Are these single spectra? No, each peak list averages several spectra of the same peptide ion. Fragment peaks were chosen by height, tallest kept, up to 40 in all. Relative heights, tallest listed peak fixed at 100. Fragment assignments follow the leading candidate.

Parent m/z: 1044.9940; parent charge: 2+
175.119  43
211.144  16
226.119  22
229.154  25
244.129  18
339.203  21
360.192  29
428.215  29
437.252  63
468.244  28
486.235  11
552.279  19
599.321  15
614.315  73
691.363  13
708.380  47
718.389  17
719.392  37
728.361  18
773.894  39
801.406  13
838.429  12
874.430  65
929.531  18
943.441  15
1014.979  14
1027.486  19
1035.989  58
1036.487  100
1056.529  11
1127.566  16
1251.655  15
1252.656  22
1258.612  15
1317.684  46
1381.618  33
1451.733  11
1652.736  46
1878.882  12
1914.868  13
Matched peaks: y1 +R (175.119) | y3 +VY (437.252) | y4 +D (552.279) | y5 +R (708.380) | y13²⁺ (773.894) | b12 (1381.618) | b14 +RD (1652.736) | b16 +VY (1914.868) | y7-NH3 (943.441) | y8-NH3 (1056.529) | y9-NH3 (1127.566) | y10-NH3 (1258.612) | p-H2O²⁺ (1035.989) | p-NH3²⁺ (1036.487) | int. DRDV (486.235)
Suggested sequence: YSYEASLMALHDRDVYR
Estimated confidence: fairly confident, 90%
Formula: C92H137N25O29S | Protein: PFL-like enzyme TdcE (tdcE, P42632) | Order not fixed by the main ion series: Y1-E4, A5-D12, V15-Y16

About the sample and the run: Sample species: Escherichia coli. Peptides were fragmented with HCD.